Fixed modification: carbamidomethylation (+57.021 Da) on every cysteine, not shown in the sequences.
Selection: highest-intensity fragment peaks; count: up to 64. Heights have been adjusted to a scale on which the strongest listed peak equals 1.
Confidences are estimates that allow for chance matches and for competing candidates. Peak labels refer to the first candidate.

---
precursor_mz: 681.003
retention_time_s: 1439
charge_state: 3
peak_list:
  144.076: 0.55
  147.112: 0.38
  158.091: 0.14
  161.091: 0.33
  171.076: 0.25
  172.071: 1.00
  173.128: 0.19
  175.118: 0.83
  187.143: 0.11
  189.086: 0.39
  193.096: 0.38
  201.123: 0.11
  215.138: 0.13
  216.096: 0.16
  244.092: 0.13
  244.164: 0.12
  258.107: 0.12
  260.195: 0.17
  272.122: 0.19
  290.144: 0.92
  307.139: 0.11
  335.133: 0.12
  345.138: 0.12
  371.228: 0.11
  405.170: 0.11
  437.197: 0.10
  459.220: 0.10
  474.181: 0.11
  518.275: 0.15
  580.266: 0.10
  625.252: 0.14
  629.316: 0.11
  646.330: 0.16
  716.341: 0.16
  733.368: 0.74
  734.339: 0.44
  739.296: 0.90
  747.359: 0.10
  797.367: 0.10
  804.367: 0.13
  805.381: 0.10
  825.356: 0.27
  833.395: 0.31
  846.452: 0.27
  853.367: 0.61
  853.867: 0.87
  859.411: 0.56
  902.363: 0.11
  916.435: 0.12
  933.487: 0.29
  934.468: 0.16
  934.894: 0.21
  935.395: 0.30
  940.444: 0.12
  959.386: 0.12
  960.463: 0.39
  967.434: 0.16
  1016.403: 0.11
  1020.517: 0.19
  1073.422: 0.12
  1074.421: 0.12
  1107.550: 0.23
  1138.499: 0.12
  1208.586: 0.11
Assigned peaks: y1 +K = 147.11 | y2 +L = 260.20 | y4 +EE = 518.28 | y5 +Q = 646.33 | y6 +S = 733.37 | y7 +L = 846.45 | y8 +S = 933.49 | y9 +S = 1020.52 | y10 +S = 1107.55 | y11 +T = 1208.59 | b2 +TS = 189.09 | b8 = 734.34 | b9 +V = 833.40 | y3-H2O = 371.23 | y5-NH3 = 629.32 | y6-NH3 = 716.34 | b2-H2O = 171.08 | b3-H2O = 258.11 | b4-H2O = 345.14 | b10-H2O = 916.44 | b10-NH3²⁺ = 459.22 | a2 = 161.09 | internal DGA = 244.09 | internal SQEE = 474.18
Candidate: TSSSKDGAVTSSSLSQEELK 99%
Mods: none | Formula: C82H141N23O37 | Monoisotopic mass: 2039.9859 Da | Cleavages seen: 12 of 19 | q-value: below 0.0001 | Observed mass: 2039.987 Da | Residues whose order the peaks leave open: T1-S2, S3-A8

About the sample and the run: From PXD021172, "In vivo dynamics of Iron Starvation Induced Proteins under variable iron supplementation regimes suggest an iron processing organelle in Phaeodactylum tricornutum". The sample material stems from Phaeodactylum tricornutum. The sample: material: cells. Protease for the digest: trypsin. The data come from Q Exactive Plus.